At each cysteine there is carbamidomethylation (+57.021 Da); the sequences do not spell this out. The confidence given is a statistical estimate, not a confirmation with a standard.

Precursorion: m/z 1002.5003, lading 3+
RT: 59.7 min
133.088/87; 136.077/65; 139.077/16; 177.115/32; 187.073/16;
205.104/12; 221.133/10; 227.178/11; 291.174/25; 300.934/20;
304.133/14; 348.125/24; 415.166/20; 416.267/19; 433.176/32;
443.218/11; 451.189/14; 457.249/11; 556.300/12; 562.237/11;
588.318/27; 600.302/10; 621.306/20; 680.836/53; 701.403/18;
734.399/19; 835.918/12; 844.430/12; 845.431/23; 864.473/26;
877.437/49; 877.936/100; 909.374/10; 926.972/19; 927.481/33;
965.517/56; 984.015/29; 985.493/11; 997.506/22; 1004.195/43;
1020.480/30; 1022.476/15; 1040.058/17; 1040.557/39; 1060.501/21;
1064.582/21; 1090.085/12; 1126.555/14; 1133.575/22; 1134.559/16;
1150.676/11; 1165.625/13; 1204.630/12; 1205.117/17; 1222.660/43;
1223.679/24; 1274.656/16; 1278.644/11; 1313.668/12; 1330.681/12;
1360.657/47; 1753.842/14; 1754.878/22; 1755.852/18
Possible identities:
#1 EGYTFDDVLLVPAESHVLPNDVDM(+15.99)SVK, tentative
Fragment assignments: 136.077: imm. Y, 187.073: b2, 433.176: b4-H2O, 451.189: b4, 877.437: y16^2, 877.936: y16^2 isotope, 909.374: b8-H2O, 926.972: y17^2, 927.481: y17^2 isotope, 1020.480: y9, 1040.058: y19^2, 1040.557: y19^2 isotope, 1133.575: y10, 1204.630: y22^2, 1755.852: b16-H2O
Likely also present: TMDIGGDKELPYLTLPHEMNPFLGYR, charge 3, m/z 1003.18; its peaks: 348.125: b3, 997.506: y8, 1126.555: y9, 1360.657: y11

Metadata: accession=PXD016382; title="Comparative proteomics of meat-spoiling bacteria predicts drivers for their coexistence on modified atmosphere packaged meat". Sample details: material: bacterial cells; medium: meat simulation medium; time: exponential growth phase. The digesting enzyme was trypsin. MS instrument: Q Exactive HF-X | fragmentation: HCD.